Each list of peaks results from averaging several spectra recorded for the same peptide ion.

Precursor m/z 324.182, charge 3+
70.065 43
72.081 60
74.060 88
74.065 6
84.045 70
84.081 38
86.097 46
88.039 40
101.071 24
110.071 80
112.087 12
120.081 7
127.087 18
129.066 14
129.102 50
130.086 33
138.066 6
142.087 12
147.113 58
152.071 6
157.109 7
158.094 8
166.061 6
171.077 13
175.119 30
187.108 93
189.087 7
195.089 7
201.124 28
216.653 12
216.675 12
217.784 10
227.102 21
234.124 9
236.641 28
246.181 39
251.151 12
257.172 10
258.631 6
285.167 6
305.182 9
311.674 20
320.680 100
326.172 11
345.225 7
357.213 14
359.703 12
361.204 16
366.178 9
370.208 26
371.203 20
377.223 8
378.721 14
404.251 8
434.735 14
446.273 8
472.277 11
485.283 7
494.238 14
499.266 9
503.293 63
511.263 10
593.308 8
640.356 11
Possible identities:
* DVRQPEVK [99%]
Calculated monoisotopic mass: 969.5243 Da; Matched intensity: 52%; Bond coverage: 5 of 7; From protein: DNA-directed RNA polymerase subunit alpha (rpoA, P0A7Z4); Order taken from the database: D1-V2, P5-E6
Marked peaks: y1+ (147.113) | y1++ (74.060) | y2+ (246.181) | y4+ (472.277) | y4++ (236.641) | y6++ (378.721) | b3+ (371.203) | b4+ (499.266) | y1-H2O+ (129.102) | y1-NH3+ (130.086) | y3-H2O+ (357.213) | y6-NH3++ (370.208) | a1+ (88.039) | a2+ (187.108) | int. PEV (326.172) | int. RQPE (511.263) | immonium P (70.065) | immonium V (72.081) | immonium E-H2O (84.045) | immonium K-NH3 (84.081) | immonium Q (101.071) | immonium R-NH3 (112.087)

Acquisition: The sample comes from Escherichia coli. Fragmentation technique: HCD.